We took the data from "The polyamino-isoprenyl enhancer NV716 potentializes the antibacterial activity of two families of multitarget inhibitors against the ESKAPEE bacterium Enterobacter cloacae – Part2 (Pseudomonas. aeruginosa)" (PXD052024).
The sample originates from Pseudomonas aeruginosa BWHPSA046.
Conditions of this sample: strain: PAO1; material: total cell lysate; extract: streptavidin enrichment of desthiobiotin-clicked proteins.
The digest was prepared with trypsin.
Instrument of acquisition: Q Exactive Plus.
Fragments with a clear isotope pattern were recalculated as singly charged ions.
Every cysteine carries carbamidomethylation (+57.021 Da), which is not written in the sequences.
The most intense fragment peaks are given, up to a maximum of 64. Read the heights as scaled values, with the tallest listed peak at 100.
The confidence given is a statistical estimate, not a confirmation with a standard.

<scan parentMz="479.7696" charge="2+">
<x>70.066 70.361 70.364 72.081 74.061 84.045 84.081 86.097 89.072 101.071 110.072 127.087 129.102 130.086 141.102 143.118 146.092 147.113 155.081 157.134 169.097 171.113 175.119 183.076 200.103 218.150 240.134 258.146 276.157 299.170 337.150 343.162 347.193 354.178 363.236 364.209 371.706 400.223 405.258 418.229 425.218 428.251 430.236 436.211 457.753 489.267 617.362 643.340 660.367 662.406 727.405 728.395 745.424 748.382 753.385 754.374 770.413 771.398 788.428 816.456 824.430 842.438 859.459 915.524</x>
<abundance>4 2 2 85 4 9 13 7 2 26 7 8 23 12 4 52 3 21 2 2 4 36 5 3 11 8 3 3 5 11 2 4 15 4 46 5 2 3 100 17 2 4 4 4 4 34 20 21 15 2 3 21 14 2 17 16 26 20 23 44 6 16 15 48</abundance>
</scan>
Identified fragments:
- 147.113: y1+
- 276.157: y2+
- 347.193: y3+
- 418.229: y4+
- 489.267: y5+
- 660.367: y6+
- 788.428: y7+
- 859.459: y8+
- 430.236: y8++
- 171.113: b2+
- 299.170: b3+
- 129.102: y1-H2O+
- 130.086: y1-NH3+
- 258.146: y2-H2O+
- 400.223: y4-H2O+
- 643.340: y6-NH3+
- 770.413: y7-H2O+
- 771.398: y7-NH3+
- 842.438: y8-NH3+
- 143.118: a2+
- 200.103: internal-AQ
- 343.162: internal-AAAE
- 72.081: Imm-V
- 84.045: Imm-E-H2O
- 84.081: Imm-K-NH3
- 101.071: Imm-Q
Best match: VAQK[+43.0058]AAAEK
How sure: 0.90
PTMs: carbamylation on K4; Elemental formula: C40H71N13O14; Mass error: +0.3 ppm; Share of listed intensity explained: 54%; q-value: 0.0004; Species: Pseudomonas aeruginosa; Precursor neutral mass: 957.525 Da